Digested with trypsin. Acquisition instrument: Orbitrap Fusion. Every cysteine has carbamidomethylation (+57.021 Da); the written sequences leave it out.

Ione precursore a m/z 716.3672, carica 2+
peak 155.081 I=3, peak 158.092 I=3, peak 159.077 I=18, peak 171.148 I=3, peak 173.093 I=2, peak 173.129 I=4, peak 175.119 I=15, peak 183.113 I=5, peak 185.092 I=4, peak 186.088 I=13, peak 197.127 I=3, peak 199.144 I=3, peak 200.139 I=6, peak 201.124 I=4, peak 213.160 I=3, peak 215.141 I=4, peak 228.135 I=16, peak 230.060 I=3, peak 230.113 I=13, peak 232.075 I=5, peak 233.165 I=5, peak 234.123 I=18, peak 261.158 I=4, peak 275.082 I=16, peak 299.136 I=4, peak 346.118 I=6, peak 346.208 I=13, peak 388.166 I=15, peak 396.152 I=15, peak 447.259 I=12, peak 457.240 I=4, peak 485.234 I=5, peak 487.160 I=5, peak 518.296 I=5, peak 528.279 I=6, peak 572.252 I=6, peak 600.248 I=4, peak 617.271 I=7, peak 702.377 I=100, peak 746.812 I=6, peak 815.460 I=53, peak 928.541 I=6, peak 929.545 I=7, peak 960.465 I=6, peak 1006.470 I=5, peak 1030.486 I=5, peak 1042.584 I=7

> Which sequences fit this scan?
AASCNIIPSATGAAK
Match confidence: 0.99

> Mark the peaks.
346.208 y4 | 447.259 y5 +T | 518.296 y6 +A | 702.377 y8 +PS | 815.460 y9 +I | 928.541 y10 +I | 1042.584 y11 +N | 230.113 b3 +AAS | 617.271 b6 +CNI | 200.139 y2-H2O | 201.124 y2-NH3 | 487.160 b5-NH3 | 600.248 b6-NH3 | 155.081 internal AT-H2O | 159.077 internal AS | 173.093 internal AT | 185.092 internal PS | 228.135 internal NI | 275.082 internal CN | 388.166 internal CNI | 485.234 internal PSATGA | 929.545 y10 M+1

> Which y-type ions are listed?
y4, y5, y6, y8, y9, y10 and y11.

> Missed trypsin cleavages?
Zero.

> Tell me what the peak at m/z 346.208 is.
m/z 346.208 is labelled y4, which refers to the last 4 residues (GAAK), charge 1+.